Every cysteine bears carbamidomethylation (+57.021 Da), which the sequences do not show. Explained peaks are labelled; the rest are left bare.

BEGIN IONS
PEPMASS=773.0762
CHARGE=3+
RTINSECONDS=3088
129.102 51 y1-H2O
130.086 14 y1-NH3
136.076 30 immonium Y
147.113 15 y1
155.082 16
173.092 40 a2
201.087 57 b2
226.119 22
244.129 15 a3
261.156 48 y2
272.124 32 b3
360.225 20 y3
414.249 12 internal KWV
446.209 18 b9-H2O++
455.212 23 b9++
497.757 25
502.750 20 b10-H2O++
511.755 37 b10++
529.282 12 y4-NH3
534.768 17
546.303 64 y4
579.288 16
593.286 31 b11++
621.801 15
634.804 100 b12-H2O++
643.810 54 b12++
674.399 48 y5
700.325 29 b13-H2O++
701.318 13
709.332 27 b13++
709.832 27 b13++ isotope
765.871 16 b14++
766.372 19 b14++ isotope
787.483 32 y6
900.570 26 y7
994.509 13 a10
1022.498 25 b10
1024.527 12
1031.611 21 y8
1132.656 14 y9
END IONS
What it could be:
1. AEAAGHRDTLYTMLIKWVNK [0.99]
Molecular formula: C104H165N29O29S | Explained intensity: 88% | Cleavages seen: 13 of 19 | Protein: Tumor necrosis factor receptor superfamily member 10B (TNFRSF10B, O14763) | Precursor neutral mass: 2316.207 Da | Order not shown by the fragments: A1-E2, A4-T9

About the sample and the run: The sample was taken from Homo sapiens. Protease for the digest: trypsin. Fragmentation: HCD.